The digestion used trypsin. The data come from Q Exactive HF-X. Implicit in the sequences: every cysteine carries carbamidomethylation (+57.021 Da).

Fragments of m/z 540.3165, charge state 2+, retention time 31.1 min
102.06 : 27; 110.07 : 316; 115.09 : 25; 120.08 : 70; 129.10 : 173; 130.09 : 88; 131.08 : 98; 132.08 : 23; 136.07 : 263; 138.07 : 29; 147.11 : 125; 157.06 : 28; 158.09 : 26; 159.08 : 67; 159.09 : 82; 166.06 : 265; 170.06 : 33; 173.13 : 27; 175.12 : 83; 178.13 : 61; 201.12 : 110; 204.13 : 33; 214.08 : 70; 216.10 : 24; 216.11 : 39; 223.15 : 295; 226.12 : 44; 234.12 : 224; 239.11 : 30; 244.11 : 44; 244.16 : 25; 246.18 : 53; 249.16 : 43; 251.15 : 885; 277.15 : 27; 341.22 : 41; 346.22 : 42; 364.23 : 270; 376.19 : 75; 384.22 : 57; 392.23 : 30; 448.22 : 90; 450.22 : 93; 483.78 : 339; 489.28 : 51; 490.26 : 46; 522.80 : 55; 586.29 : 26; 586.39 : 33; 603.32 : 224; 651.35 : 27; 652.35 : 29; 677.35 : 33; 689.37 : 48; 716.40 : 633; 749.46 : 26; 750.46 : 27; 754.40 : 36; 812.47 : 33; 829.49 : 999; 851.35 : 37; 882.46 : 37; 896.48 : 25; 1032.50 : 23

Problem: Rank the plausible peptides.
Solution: LHLLNLGGSR, probability 0.99

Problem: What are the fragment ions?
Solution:
- imm H, 110.07
- y1-NH3, 158.09
- y1, 175.12
- a2, 223.15
- b2, 251.15
- internal LLN, 341.22
- b3-H2O, 346.22
- b3, 364.23
- y4, 376.19
- y9++, 483.78
- y5, 489.28
- y6-NH3, 586.29
- y6, 603.32
- y7, 716.40
- y8-NH3, 812.47
- y8, 829.49

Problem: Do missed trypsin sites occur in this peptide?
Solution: No site was missed.